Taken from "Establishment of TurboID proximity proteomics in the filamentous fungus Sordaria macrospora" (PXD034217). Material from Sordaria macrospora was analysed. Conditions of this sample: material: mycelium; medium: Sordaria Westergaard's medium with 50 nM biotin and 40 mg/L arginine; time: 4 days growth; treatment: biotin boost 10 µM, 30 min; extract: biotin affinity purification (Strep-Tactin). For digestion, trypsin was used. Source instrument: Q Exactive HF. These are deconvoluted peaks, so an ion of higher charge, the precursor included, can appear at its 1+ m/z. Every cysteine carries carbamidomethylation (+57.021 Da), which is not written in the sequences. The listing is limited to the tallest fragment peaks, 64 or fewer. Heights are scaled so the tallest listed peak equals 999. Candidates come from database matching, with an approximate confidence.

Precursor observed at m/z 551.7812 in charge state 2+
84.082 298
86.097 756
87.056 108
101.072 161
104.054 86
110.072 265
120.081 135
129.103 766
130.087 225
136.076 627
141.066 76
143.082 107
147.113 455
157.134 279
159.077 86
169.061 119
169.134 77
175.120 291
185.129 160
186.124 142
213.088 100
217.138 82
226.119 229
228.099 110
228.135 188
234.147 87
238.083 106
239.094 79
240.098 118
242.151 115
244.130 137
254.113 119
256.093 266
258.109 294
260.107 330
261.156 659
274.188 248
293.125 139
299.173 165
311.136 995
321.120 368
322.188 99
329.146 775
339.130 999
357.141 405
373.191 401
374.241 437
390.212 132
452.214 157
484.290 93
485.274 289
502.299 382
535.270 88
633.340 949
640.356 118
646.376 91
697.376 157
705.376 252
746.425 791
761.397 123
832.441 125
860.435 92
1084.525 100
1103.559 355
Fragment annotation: 339.13 [b4-H2O], 633.34 [y5], 746.43 [y6], 329.15 [a4], 129.10 [y1-H2O], 86.10 [imm. L/I], 261.16 [y2], 147.11 [y1], 374.24 [y3], 357.14 [b4], 373.19 [int. IMQ], 502.30 [y4], 260.11 [int. MQ], 84.08 [imm. K-NH3], 485.27 [y4-NH3], 256.09 [b3], 130.09 [y1-NH3], 228.14 [int. LN], 101.07 [imm. Q], 452.21 [b5-H2O], 244.13 [y2-NH3], 169.06 [b2], 242.15 [int. QL], 228.10 [a3], 87.06 [imm. N], 238.08 [b3-H2O], 484.29 [y4-H2O], 104.05 [imm. M], 141.07 [a2]
Peptide call: AN(-17.03)STIMQLNK, leaning, 70%; alternatively something unlisted, doubtful, 30%
Measured neutral mass: 1101.548 Da